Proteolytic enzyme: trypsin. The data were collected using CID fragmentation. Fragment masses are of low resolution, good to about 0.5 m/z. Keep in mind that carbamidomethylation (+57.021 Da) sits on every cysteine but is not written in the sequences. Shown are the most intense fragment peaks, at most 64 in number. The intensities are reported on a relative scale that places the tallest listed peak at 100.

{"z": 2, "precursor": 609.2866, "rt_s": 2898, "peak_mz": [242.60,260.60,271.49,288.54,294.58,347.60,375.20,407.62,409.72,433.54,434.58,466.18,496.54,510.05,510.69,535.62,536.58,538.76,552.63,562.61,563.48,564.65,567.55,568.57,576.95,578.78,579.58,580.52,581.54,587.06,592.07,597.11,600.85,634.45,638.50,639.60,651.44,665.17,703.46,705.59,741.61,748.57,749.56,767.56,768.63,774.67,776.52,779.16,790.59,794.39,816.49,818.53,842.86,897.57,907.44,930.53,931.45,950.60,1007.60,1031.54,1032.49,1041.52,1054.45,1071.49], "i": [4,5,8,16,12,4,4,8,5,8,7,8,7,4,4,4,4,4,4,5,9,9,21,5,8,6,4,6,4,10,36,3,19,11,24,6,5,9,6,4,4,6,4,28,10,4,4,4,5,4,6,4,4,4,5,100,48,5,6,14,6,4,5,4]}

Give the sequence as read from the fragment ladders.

Precursor at m/z 609.2866 and 2+, hence neutral mass 1216.559 Da.

Here is the y series, read from the C-terminus and starting from water plus a proton (19.018):
y2 294.58: +275.56 = tentatively F + K/Q, or K/Q + M(+15.99), order unknown
y3 407.62: +113.04 = L/I
y4 567.55: +159.93 = C(+57.02)
y5 638.50: +70.95 = A
y6 767.56: +129.06 = E
y7 930.53: +162.97 = Y
y8 1031.54: +101.01 = T
Step from the final y ion to the whole peptide (MH+): 186.03 = W

b series, reading in from the N-terminus, initial value a proton (1.007):
b2 288.54: +287.53 = tentatively M + R, or T + W, order unknown
b4 580.52: +291.98 = tentatively E + Y, order unknown
b5 651.44: +70.92 = A

Putting the steps together: WTYEACL(275.56 Da). This is not a full sequence. Each L may be isoleucine.

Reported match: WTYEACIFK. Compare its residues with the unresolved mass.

FK weighs 275.163, for the gap of 275.56.
Peptide mass: 1216.559 Da (calculated).

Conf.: very high
Fragment matches:
y2: 294.58
y3: 407.62
y4: 567.55
y5: 638.50
y6: 767.56
y7: 930.53
y7++: 466.18
y8: 1031.54
b2: 288.54
b4: 580.52
b5: 651.44
b3-H2O: 433.54
y4 iso1: 568.57
y5 iso1: 639.60
y6 iso1: 768.63
y7 iso1: 931.45
y8 iso1: 1032.49